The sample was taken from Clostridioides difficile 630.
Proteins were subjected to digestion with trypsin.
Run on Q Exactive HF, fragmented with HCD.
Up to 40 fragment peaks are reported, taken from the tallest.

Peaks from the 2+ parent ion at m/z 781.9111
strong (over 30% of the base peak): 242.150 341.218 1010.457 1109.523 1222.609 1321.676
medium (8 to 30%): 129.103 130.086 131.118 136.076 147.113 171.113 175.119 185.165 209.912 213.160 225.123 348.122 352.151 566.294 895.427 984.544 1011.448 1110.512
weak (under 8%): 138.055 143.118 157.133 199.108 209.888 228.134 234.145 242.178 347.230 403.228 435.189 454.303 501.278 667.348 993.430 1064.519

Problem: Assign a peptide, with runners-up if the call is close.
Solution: {"IQVLVDNNTYIDR": "99%"}

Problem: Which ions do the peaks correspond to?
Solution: {"175.119": "y1", "403.228": "y3", "566.294": "y4", "667.348": "y5", "895.427": "y7", "1010.457": "y8", "1109.523": "y9", "1222.609": "y10", "1321.676": "y11", "242.150": "b2", "341.218": "b3", "454.303": "b4", "993.430": "y8-NH3", "225.123": "b2-NH3", "185.165": "internal VL-CO", "213.160": "internal VL", "228.134": "internal QV", "136.076": "immonium Y"}

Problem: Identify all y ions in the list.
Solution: y1, y3, y4, y5, y7, y8, y9, y10 and y11.

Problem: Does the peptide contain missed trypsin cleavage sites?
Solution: Zero.

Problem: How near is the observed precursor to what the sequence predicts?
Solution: The theoretical m/z is 781.9123, which gives an error of -1.5 ppm.